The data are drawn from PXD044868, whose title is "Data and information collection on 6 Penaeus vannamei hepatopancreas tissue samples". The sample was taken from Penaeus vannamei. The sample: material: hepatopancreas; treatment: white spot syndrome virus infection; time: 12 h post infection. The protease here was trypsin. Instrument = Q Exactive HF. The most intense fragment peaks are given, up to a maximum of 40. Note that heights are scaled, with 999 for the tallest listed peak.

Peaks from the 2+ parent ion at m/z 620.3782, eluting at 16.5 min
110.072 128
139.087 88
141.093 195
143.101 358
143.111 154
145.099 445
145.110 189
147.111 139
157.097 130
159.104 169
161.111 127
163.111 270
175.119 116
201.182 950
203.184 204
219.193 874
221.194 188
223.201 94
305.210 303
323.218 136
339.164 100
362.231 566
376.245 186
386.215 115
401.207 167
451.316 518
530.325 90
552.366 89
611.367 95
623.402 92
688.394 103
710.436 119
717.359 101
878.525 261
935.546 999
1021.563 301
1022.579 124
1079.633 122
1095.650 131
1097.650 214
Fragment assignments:
  451.316 y1
  552.366 y2
  623.402 y3
  710.436 y4
  878.525 y6
  362.231 b1
  530.325 b3
  688.394 b5
  611.367 p-H2O(2+)
Match: (itraq8)-GPASATK(itraq8) (confidence 0.98)
Modifications: an iTRAQ 8-plex tag on the N-terminus and an iTRAQ 8-plex tag on K7 | Formula: C40[13C]14H94N14[15N]2O16 | Calculated mass: 1238.7444 Da | Precursor error: -2.1 ppm | Intensity explained: 20% | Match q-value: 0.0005 | Protein: Putative ribosome-binding protein 1-like isoform X11 (C7M84_012482, A0A423UA04) | Protein positions: 76-82 | Taxon: Penaeus vannamei | Measured neutral mass: 1238.742 Da | Termini: one end was not made by the enzyme